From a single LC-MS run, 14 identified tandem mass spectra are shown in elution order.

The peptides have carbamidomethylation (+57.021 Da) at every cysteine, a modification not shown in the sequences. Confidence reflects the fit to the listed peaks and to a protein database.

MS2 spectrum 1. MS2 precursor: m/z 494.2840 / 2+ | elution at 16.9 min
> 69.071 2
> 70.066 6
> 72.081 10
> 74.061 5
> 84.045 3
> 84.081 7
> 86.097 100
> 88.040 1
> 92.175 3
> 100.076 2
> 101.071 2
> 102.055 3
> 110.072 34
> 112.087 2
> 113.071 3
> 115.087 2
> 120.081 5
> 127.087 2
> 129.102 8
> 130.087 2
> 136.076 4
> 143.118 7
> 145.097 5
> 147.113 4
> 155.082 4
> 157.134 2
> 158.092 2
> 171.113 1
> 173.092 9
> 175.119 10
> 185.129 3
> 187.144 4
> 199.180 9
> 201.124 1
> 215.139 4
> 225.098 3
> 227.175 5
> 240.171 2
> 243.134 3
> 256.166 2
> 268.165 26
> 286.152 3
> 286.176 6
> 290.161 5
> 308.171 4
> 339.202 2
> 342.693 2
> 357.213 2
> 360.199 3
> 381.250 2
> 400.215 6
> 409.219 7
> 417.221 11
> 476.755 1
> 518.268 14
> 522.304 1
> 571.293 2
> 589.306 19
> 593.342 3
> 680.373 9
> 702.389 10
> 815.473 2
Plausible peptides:
  ATILATGGAGR, 99%
Precursor neutral mass: 986.553 Da
Assignments: 74.061 [T immonium] | 86.097 [L/I immonium] | 112.087 [R-NH3 immonium] | 145.097 [a2] | 155.082 [b2-H2O] | 157.134 [int(LA-CO)] | 158.092 [y1-NH3] | 173.092 [b2] | 175.119 [y1] | 185.129 [int(LA)] | 187.144 [int(TI-CO)] | 199.180 [int(IL-CO)] | 215.139 [int(TI)] | 227.175 [int(IL)] | 268.165 [b3-H2O] | 286.152 [y3-NH3] | 286.176 [b3] | 342.693 [y8-H2O++] | 360.199 [y4] | 381.250 [b4-H2O] | 417.221 [y5] | 518.268 [y6] | 571.293 [y7-H2O] | 589.306 [y7] | 702.389 [y8] | 815.473 [y9]
Further peaks fit a co-eluting peptide: GLHSAFTVR, 2+, precursor 494.27. Ions: 171.113 [b2] | 308.171 [b3] | 522.304 [y4] | 593.342 [y5] | 680.373 [y6]

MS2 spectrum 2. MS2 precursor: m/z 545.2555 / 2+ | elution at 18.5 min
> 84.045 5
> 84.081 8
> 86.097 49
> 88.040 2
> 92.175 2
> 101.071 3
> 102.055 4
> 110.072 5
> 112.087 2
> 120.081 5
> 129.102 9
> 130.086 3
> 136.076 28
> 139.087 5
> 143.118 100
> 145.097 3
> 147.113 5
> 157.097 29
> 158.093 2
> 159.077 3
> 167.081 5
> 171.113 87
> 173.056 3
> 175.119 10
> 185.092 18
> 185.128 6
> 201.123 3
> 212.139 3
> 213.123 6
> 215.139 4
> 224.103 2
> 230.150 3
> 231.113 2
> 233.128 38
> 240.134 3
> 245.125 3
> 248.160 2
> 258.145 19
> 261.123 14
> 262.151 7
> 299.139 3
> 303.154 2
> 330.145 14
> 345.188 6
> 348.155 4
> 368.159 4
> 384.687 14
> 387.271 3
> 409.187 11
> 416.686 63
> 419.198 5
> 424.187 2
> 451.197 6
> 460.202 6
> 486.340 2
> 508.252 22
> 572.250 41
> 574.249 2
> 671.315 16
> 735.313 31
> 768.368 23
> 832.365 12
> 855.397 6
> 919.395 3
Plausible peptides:
  GLSPYYM[Oxidation]SR, 99%
Precursor neutral mass: 1088.496 Da
Assignments: 86.097 [L/I immonium] | 112.087 [R-NH3 immonium] | 136.076 [Y immonium] | 143.118 [a2] | 157.097 [int(SP-CO)] | 158.093 [y1-NH3] | 167.081 [int(SP-H2O)] | 171.113 [b2] | 175.119 [y1] | 185.092 [int(SP)] | 201.123 [int(LS)] | 230.150 [a3] | 233.128 [int(PY-CO)] | 240.134 [b3-H2O] | 245.125 [y2-NH3] | 258.145 [b3] | 261.123 [int(PY)] | 262.151 [y2] | 330.145 [int(SPY-H2O)] | 345.188 [y3-CH4SO] | 348.155 [int(SPY)] | 368.159 [y5++] | 384.687 [y6-CH4SO++] | 409.187 [y3] | 416.686 [y6++] | 424.187 [int(PYY)] | 451.197 [y7-H2O++] | 460.202 [y7++] | 508.252 [y4-CH4SO] | 572.250 [y4] | 671.315 [y5-CH4SO] | 735.313 [y5] | 768.368 [y6-CH4SO] | 832.365 [y6] | 855.397 [y7-CH4SO] | 919.395 [y7]

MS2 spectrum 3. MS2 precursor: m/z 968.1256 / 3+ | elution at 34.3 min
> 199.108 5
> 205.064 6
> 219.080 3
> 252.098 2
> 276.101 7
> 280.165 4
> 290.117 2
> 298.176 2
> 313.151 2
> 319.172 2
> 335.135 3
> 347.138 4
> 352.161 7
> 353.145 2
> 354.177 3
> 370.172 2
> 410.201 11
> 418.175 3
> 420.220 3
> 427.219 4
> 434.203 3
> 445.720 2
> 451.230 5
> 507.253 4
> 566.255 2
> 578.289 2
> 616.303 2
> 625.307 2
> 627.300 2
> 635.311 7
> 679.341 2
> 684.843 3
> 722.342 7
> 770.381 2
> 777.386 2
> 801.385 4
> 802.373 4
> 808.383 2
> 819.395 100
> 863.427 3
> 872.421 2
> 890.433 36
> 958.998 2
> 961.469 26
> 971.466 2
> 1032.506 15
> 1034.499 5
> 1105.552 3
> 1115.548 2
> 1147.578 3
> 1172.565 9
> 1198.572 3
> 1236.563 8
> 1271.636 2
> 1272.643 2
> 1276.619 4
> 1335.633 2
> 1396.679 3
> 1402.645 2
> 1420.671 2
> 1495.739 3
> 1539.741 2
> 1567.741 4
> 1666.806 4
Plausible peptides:
  GNPTVEAEVHLESGFVGM[Oxidation]AAAPSGASTGSR, 99%
Precursor neutral mass: 2901.355 Da
Assignments: 199.108 [int(PT)] | 205.064 [int(GM[Oxidation])] | 219.080 [int(M[Oxidation]A)] | 252.098 [b3-NH3] | 276.101 [int(GM[Oxidation]A)] | 280.165 [int(PTV-H2O)] | 290.117 [int(M[Oxidation]AA)] | 298.176 [int(PTV)] | 313.151 [int(NPT)] | 319.172 [y3] | 347.138 [int(GM[Oxidation]AA)] | 352.161 [b4-H2O] | 353.145 [b4-NH3] | 370.172 [b4] | 410.201 [y9++] | 420.220 [y4] | 427.219 [int(PTVE)] | 445.720 [y10++] | 451.230 [b5-H2O] | 507.253 [y5] | 578.289 [y6] | 627.300 [int(PTVEAE)] | 635.311 [y7] | 722.342 [y8] | 801.385 [y9-H2O] | 802.373 [y9-NH3] | 819.395 [y9] | 872.421 [y10-H2O] | 890.433 [y10] | 961.469 [y11] | 1032.506 [y12] | 1034.499 [b10] | 1115.548 [y13-CH4SO] | 1147.578 [b11] | 1172.565 [y14-CH4SO] | 1198.572 [b25++] | 1236.563 [y14] | 1271.636 [y15-CH4SO] | 1272.643 [y15-CH4SO isotope] | 1276.619 [b12] | 1335.633 [y15] | 1420.671 [b14] | 1539.741 [a15] | 1567.741 [b15] | 1666.806 [b16]

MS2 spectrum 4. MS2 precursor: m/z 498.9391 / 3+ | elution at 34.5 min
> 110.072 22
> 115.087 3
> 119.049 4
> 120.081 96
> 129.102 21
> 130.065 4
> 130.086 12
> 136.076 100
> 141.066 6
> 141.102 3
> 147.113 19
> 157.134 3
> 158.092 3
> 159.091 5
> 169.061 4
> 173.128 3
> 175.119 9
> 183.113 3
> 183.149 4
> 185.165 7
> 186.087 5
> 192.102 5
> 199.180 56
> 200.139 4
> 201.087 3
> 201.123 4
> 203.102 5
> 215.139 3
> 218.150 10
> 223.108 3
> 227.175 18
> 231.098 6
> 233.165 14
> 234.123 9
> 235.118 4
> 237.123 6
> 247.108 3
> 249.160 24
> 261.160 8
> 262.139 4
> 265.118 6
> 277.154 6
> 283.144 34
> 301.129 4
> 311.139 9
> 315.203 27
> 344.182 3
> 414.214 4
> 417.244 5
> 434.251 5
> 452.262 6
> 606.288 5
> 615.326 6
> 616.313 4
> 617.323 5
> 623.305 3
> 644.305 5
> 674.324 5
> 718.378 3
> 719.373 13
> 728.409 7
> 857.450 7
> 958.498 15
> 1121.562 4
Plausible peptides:
  ILFYTELYHPAK, 99%
Precursor neutral mass: 1493.795 Da
Assignments: 110.072 [H immonium] | 120.081 [F immonium] | 129.102 [y1-H2O] | 130.086 [y1-NH3] | 136.076 [Y immonium] | 147.113 [y1] | 199.180 [a2] | 200.139 [y2-H2O] | 201.123 [y2-NH3] | 203.102 [int(TE-CO)] | 218.150 [y2] | 227.175 [b2] | 231.098 [int(TE)] | 233.165 [int(LF-CO)] | 235.118 [int(HP)] | 237.123 [int(YT-CO)] | 247.108 [int(YT-H2O)] | 249.160 [int(LY-CO)] | 261.160 [int(LF)] | 265.118 [int(YT)] | 277.154 [int(LY)] | 283.144 [int(FY-CO)] | 301.129 [int(YH)] | 311.139 [int(FY)] | 315.203 [y3] | 344.182 [int(TEL)] | 414.214 [int(LYH)] | 434.251 [y4-H2O] | 452.262 [y4] | 615.326 [y5] | 728.409 [y6] | 857.450 [y7] | 958.498 [y8] | 1121.562 [y9]

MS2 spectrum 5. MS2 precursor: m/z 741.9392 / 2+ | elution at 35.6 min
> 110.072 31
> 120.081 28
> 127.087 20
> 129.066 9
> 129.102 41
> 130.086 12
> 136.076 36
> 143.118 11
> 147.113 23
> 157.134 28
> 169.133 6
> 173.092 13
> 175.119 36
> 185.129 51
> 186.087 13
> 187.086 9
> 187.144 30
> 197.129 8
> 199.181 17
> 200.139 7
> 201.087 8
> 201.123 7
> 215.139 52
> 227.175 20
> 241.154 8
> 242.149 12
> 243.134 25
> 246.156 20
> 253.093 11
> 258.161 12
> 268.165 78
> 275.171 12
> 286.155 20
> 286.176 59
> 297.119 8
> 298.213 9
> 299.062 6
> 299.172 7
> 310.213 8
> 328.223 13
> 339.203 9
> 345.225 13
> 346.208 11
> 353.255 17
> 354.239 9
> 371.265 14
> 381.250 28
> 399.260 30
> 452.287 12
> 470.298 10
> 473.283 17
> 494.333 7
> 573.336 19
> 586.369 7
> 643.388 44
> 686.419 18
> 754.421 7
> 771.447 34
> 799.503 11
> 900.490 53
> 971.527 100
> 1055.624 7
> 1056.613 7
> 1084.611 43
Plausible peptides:
  IATLLAEQGIQVAR, 99%
Precursor neutral mass: 1481.864 Da
Assignments: 157.134 [a2] | 173.092 [int(AT)] | 175.119 [y1] | 185.129 [b2] | 186.087 [int(QG)] | 187.144 [int(TL-CO)] | 197.129 [int(TL-H2O)] | 199.181 [int(LL-CO)] | 201.087 [int(AE)] | 215.139 [int(TL)] | 227.175 [int(LL)] | 242.149 [int(IQ)] | 246.156 [y2] | 268.165 [b3-H2O] | 286.176 [b3] | 298.213 [int(LLA)] | 299.172 [int(QGI)] | 310.213 [int(TLL-H2O)] | 328.223 [int(TLL)] | 345.225 [y3] | 371.265 [a4] | 381.250 [b4-H2O] | 399.260 [b4] | 473.283 [y4] | 494.333 [b5-H2O] | 586.369 [y5] | 643.388 [y6] | 754.421 [y7-NH3] | 771.447 [y7] | 900.490 [y8] | 971.527 [y9] | 1084.611 [y10]

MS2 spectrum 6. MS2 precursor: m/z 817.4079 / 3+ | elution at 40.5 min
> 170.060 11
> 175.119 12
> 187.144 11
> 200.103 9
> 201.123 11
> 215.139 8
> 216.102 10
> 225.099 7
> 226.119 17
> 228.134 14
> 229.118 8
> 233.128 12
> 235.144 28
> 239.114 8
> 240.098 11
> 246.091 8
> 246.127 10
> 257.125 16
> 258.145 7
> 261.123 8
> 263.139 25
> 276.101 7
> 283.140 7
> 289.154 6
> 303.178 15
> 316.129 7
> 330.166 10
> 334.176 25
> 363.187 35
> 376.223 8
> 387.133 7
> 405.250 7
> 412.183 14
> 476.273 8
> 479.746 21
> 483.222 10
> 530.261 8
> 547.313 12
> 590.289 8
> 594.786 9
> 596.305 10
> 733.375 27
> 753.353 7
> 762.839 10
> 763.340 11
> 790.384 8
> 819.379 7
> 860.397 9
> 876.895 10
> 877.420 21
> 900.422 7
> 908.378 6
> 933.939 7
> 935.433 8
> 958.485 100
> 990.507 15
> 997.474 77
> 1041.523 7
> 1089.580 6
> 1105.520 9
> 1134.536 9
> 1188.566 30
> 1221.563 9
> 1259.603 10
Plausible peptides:
  IGYVNMAQIVQQM[Oxidation]PQGEAISEK, 90%
Precursor neutral mass: 2449.202 Da
Assignments: 258.145 [y2-H2O] | 283.140 [int(PQG)] | 330.166 [y6-NH3++] | 334.176 [b3] | 363.187 [y3] | 412.183 [int(PQGE)] | 476.273 [y4] | 479.746 [y9++] | 483.222 [int(PQGEA)] | 530.261 [b5-NH3] | 547.313 [y5] | 596.305 [int(PQGEAI)] | 733.375 [y7] | 860.397 [b8-NH3] | 877.420 [b8] | 958.485 [y9] | 990.507 [b9] | 1041.523 [y10-CH4SO] | 1089.580 [b10] | 1105.520 [y10]

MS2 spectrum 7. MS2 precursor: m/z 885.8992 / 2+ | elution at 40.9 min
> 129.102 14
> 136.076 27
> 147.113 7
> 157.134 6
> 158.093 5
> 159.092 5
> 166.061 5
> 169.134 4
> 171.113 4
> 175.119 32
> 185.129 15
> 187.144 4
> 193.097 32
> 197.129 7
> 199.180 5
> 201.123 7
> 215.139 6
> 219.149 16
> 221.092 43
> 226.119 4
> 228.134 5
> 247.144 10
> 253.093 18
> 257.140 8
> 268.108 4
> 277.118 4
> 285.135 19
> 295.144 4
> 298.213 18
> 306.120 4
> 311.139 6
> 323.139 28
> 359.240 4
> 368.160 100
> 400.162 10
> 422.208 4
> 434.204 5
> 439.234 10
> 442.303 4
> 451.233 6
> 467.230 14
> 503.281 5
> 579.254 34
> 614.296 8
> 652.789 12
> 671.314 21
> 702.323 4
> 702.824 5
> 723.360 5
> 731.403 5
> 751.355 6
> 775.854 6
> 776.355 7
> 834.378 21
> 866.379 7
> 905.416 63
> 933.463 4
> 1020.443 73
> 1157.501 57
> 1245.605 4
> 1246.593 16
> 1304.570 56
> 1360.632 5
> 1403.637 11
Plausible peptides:
  GYFVFHDAYGYFER, 99%
Precursor neutral mass: 1769.784 Da
Assignments: 136.076 [Y immonium] | 158.093 [y1-NH3] | 175.119 [y1] | 193.097 [a2] | 219.149 [int(FV-CO)] | 221.092 [b2] | 247.144 [int(FV)] | 253.093 [int(HD)] | 257.140 [int(FH-CO)] | 277.118 [int(FE)] | 285.135 [int(FH)] | 311.139 [int(YF)] | 368.160 [b3] | 400.162 [int(FHD)] | 434.204 [y3-NH3] | 439.234 [a4] | 451.233 [y3] | 467.230 [b4] | 579.254 [b10++] | 614.296 [b5] | 652.789 [y10++] | 671.314 [y5] | 702.323 [y11++] | 702.824 [y11++ isotope] | 723.360 [a6] | 751.355 [b6] | 775.854 [y12++] | 776.355 [y12++ isotope] | 834.378 [y6] | 866.379 [b7] | 905.416 [y7] | 1020.443 [y8] | 1157.501 [b10] | 1304.570 [y10] | 1403.637 [y11]

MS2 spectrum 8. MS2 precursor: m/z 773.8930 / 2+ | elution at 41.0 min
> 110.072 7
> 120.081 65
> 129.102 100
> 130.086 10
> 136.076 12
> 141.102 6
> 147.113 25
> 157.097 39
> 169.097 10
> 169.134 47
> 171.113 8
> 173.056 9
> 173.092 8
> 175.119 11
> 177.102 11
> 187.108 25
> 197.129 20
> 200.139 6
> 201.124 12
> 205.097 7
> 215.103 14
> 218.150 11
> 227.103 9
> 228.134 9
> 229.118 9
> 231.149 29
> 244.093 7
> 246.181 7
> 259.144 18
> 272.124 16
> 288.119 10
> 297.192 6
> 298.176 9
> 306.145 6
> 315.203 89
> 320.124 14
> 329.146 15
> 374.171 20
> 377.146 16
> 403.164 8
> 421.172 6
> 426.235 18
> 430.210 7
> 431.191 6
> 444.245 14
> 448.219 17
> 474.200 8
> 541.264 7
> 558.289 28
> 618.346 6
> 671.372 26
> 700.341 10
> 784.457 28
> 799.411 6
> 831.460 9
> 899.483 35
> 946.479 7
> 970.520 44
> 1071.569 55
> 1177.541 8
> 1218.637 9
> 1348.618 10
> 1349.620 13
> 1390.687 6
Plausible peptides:
  GVDGFTADLLNEPAK, 99%
Precursor neutral mass: 1545.771 Da
Assignments: 120.081 [F immonium] | 129.102 [a2] | 130.086 [y1-NH3] | 141.102 [int(PA-CO)] | 147.113 [y1] | 157.097 [b2] | 169.097 [int(PA)] | 173.056 [int(DG)] | 173.092 [int(TA)] | 177.102 [int(GF-CO)] | 187.108 [int(VD-CO)] | 200.139 [y2-H2O] | 201.124 [y2-NH3] | 205.097 [int(GF)] | 215.103 [int(VD)] | 218.150 [y2] | 227.103 [int(EP)] | 228.134 [int(LN)] | 229.118 [int(DL)] | 244.093 [int(NE)] | 272.124 [b3] | 288.119 [int(TAD)] | 297.192 [y3-H2O] | 298.176 [y3-NH3] | 306.145 [int(GFT)] | 315.203 [y3] | 320.124 [int(DGF)] | 329.146 [b4] | 421.172 [int(DGFT)] | 426.235 [y4-H2O] | 444.245 [y4] | 541.264 [y5-NH3] | 558.289 [y5] | 671.372 [y6] | 784.457 [y7] | 899.483 [y8] | 970.520 [y9] | 1071.569 [y10] | 1218.637 [y11] | 1390.687 [y13]

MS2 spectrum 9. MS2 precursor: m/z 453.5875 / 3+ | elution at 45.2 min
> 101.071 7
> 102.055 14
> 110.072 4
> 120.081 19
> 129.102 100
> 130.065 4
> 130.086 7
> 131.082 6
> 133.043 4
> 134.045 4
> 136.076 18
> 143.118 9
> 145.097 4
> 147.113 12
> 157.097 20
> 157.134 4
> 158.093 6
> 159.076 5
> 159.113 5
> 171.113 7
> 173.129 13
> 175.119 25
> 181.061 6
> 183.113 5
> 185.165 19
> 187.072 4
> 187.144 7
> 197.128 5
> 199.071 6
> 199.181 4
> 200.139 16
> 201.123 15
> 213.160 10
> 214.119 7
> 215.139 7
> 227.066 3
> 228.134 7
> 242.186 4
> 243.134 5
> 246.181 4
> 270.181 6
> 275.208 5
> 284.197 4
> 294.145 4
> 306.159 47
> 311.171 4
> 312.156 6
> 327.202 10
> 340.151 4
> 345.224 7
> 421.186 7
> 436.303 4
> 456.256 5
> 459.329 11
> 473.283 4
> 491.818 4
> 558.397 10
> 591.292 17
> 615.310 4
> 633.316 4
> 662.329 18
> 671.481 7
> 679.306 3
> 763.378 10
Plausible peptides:
  GVLVNITAGLDMR, 99%
Precursor neutral mass: 1357.741 Da
Assignments: 129.102 [a2] | 143.118 [int(GL-CO)] | 157.097 [b2] | 158.093 [y1-NH3] | 171.113 [int(GL)] | 175.119 [y1] | 185.165 [int(VL-CO)] | 187.144 [int(IT-CO)] | 197.128 [int(IT-H2O)] | 200.139 [int(NI-CO)] | 213.160 [int(VL)] | 214.119 [int(VN)] | 215.139 [int(IT)] | 228.134 [int(NI)] | 242.186 [a3] | 270.181 [b3] | 306.159 [y2] | 327.202 [int(LVN)] | 421.186 [y3] | 591.292 [y5] | 662.329 [y6] | 763.378 [y7]

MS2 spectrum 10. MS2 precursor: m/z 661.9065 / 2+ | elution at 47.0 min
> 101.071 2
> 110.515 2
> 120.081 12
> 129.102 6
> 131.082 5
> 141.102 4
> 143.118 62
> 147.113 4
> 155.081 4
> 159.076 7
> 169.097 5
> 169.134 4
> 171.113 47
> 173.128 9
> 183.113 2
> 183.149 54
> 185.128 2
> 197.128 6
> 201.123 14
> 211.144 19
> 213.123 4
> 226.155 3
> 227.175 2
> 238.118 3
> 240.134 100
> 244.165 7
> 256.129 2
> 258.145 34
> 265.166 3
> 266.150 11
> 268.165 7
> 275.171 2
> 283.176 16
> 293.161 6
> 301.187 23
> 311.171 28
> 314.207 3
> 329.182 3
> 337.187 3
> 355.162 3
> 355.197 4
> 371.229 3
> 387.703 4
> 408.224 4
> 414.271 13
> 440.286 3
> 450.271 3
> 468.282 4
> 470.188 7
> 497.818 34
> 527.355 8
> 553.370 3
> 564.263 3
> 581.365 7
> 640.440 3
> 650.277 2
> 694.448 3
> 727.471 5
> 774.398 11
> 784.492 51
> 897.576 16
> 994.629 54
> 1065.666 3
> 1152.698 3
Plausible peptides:
  GLSAPIGSLLLGPK, 99%
Precursor neutral mass: 1321.798 Da
Assignments: 129.102 [y1-H2O] | 131.082 [int(SA-CO)] | 141.102 [int(AP-CO)] | 143.118 [a2] | 147.113 [y1] | 155.081 [int(GP)] | 159.076 [int(SA)] | 169.097 [int(AP)] | 171.113 [b2] | 173.128 [int(LS-CO)] | 183.113 [int(LS-H2O)] | 183.149 [int(PI-CO)] | 201.123 [int(LS)] | 211.144 [int(PI)] | 226.155 [y2-H2O] | 227.175 [int(LL)] | 238.118 [int(SAP-H2O)] | 240.134 [b3-H2O] | 244.165 [y2] | 256.129 [int(SAP)] | 258.145 [b3] | 268.165 [int(PIG)] | 283.176 [y3-H2O] | 301.187 [y3] | 311.171 [b4-H2O] | 314.207 [int(SLL)] | 329.182 [b4] | 355.197 [int(PIGS)] | 371.229 [int(IGSL)] | 408.224 [b5-H2O] | 414.271 [y4] | 440.286 [y9-H2O++] | 468.282 [int(PIGSL)] | 497.818 [y10++] | 527.355 [y5] | 581.365 [int(PIGSLL)] | 640.440 [y6] | 727.471 [y7] | 784.492 [y8] | 897.576 [y9] | 994.629 [y10] | 1065.666 [y11] | 1152.698 [y12]

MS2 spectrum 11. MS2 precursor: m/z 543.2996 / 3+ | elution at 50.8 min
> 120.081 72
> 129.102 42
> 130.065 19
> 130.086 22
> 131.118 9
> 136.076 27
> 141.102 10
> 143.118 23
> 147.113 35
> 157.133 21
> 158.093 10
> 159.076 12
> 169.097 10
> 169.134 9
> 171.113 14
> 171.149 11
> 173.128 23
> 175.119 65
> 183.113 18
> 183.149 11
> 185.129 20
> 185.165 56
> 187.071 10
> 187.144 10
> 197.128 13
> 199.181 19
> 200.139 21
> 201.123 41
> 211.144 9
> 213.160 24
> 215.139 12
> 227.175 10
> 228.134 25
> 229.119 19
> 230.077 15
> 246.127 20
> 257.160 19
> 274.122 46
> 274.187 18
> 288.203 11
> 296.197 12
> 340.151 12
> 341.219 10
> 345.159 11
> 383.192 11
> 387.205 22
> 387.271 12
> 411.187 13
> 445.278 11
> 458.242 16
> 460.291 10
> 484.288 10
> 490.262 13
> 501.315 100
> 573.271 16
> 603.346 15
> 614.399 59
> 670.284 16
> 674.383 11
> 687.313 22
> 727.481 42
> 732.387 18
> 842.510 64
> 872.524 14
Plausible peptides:
  ICIADNVDLINIVR, 99%
Precursor neutral mass: 1626.877 Da
Assignments: 158.093 [y1-NH3] | 175.119 [y1] | 246.127 [a2] | 257.160 [y2-NH3] | 274.122 [b2] | 274.187 [y2] | 341.219 [int(LIN)] | 345.159 [int(CIA)] | 387.205 [b3] | 387.271 [y3] | 458.242 [b4] | 484.288 [y4-NH3] | 501.315 [y4] | 573.271 [b5] | 614.399 [y5] | 670.284 [b6-NH3] | 687.313 [b6] | 727.481 [y6] | 842.510 [y7]

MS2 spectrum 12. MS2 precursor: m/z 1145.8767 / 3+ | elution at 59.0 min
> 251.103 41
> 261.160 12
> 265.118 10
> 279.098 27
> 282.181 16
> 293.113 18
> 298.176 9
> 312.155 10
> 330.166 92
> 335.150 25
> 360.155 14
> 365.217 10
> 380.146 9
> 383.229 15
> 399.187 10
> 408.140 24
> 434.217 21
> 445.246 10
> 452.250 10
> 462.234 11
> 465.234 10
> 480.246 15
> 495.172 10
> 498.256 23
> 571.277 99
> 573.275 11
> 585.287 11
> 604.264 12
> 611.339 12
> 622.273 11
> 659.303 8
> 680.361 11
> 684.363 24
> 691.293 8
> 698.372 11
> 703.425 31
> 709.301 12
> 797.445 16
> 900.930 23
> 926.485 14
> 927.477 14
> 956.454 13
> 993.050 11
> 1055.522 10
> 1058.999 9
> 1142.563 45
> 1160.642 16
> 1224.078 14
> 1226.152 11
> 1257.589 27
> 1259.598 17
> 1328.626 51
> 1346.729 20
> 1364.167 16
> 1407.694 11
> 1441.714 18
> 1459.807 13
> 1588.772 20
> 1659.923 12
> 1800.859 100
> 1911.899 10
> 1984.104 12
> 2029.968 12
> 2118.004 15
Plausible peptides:
  TLDYESPLATDLSTQPDFIADSEELIHVCR, 99%
Precursor neutral mass: 3434.608 Da
Assignments: 251.103 [int(DY-CO)] | 261.160 [int(FI)] | 265.118 [int(YE-CO)] | 279.098 [int(DY)] | 282.181 [int(PLA)] | 293.113 [int(YE)] | 298.176 [int(SPL)] | 312.155 [b3-H2O] | 330.166 [b3] | 335.150 [y2] | 360.155 [int(PDF)] | 380.146 [int(YES)] | 383.229 [int(PLAT)] | 408.140 [int(DYE)] | 434.217 [y3] | 495.172 [int(DYES)] | 498.256 [int(PLATD)] | 571.277 [y4] | 604.264 [b5-H2O] | 611.339 [int(PLATDL)] | 622.273 [b5] | 659.303 [int(PDFIAD)] | 684.363 [y5] | 691.293 [b6-H2O] | 709.301 [b6] | 797.445 [y6] | 900.930 [y15++] | 926.485 [y7] | 956.454 [y16-NH3++] | 1055.522 [y8] | 1058.999 [y18++] | 1142.563 [y9] | 1257.589 [y10] | 1328.626 [y11] | 1364.167 [y24++] | 1407.694 [y25++] | 1441.714 [y12] | 1588.772 [y13] | 1800.859 [y15] | 1911.899 [y16-NH3] | 2029.968 [y17]

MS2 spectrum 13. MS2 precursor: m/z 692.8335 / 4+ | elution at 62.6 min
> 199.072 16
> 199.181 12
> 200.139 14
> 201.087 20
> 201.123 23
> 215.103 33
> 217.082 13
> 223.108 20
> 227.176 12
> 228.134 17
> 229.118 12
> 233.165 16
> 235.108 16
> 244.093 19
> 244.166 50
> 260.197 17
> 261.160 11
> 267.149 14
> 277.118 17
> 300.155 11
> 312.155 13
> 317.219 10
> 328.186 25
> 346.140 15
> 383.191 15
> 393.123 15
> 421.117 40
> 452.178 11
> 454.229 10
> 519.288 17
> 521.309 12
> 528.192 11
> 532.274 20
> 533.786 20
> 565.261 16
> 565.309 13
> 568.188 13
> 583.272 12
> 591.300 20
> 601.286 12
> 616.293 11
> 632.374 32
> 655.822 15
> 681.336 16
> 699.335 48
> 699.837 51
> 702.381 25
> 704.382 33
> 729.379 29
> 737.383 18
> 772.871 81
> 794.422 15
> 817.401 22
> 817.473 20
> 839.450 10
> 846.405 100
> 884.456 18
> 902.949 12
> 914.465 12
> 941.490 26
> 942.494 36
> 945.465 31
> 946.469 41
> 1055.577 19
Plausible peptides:
  EAAESLFESLFFSEDRYDLSTVGR, 99%
Precursor neutral mass: 2767.305 Da
Assignments: 201.087 [b2] | 519.288 [y5] | 533.786 [y9++] | 583.272 [b6-H2O] | 591.300 [y10++] | 601.286 [b6] | 632.374 [y6] | 655.822 [y11++] | 699.335 [y12++] | 699.837 [y12++ isotope] | 772.871 [y13++] | 846.405 [y14++] | 902.949 [y15++] | 946.469 [y16++]
Further peaks fit a co-eluting peptide: SYDFDQLFIGADGIDLER, 3+, precursor 692.00. Ions: 532.274 [y4] | 702.381 [y6] | 817.401 [y7] | 945.465 [y9]

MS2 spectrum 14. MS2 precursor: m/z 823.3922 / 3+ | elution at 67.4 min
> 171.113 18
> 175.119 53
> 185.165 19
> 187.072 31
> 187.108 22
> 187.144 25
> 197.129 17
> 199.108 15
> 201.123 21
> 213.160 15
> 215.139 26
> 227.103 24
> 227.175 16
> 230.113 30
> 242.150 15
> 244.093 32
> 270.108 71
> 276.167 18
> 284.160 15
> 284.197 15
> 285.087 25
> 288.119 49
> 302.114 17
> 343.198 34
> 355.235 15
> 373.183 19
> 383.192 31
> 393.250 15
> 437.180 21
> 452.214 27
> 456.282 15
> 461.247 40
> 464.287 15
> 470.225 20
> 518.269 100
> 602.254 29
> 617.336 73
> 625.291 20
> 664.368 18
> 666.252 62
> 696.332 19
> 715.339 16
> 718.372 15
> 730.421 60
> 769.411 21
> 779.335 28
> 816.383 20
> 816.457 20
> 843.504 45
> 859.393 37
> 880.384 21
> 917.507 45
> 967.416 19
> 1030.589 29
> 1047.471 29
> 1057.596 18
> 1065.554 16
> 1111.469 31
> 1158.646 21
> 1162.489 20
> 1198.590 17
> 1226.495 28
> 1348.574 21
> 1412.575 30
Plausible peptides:
  DATLSLTQLIWDGSSTINDM[Oxidation]DR, 99%
Precursor neutral mass: 2467.155 Da
Assignments: 175.119 [y1] | 187.072 [b2] | 270.108 [b3-H2O] | 288.119 [b3] | 343.198 [int(LTQ)] | 355.235 [int(QLI)] | 373.183 [y3-CH4SO] | 383.192 [b4-H2O] | 437.180 [y3] | 456.282 [int(LTQL)] | 470.225 [b5-H2O] | 602.254 [y5-CH4SO] | 666.252 [y5] | 715.339 [y6-CH4SO] | 779.335 [y6] | 816.383 [y7-CH4SO] | 880.384 [y7] | 967.416 [y8] | 1047.471 [y10-CH4SO] | 1111.469 [y10] | 1226.495 [y11] | 1348.574 [y12-CH4SO] | 1412.575 [y12]

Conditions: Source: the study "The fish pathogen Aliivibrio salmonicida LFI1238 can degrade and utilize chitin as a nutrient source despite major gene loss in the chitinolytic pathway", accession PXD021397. Sample origin: Aliivibrio salmonicida LFI1238. Conditions of this sample: strain: LFI1238; medium: minimal medium with 1% beta-chitin as sole carbon source; time: mid-exponential phase. Protein cleavage by trypsin. Which instrument and fragmentation? Q Exactive and HCD.